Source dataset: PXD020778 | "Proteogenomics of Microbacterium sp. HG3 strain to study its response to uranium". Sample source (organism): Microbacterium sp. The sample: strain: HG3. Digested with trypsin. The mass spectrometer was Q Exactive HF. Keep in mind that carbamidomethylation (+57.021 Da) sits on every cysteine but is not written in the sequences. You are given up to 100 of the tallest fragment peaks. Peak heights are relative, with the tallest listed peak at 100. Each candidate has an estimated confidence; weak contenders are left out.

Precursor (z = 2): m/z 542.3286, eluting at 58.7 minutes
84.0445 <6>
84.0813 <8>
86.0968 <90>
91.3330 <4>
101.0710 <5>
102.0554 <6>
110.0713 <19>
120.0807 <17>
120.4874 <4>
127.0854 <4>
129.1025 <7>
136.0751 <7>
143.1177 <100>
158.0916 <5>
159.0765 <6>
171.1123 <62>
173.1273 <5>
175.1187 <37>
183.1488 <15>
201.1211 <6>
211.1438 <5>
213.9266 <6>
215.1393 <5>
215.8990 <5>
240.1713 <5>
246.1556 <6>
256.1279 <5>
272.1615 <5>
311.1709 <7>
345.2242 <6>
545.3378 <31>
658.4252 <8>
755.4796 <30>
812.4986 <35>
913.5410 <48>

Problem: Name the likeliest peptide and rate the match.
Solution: AVTGPLSIVAR
Match confidence: 99%

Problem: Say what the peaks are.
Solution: imm L/I (86.0968); a2 (143.1177); y1-NH3 (158.0916); internal-TG (159.0765); b2 (171.1123); internal-VT-CO (173.1273); y1 (175.1187); internal-PL-CO (183.1488); internal-VT (201.1211); internal-PL (211.1438); y2 (246.1556); internal-TGP (256.1279); b3 (272.1615); b4-H2O (311.1709); y3 (345.2242); y5 (545.3378); y6 (658.4252); y7 (755.4796); y8 (812.4986); y9 (913.5410)

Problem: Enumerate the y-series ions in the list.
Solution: y1, y2, y3, y5, y6, y7, y8 and y9.

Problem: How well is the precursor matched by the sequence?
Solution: Computed m/z 542.3297, giving -2.0 ppm error.

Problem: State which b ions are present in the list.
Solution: b2 and b3.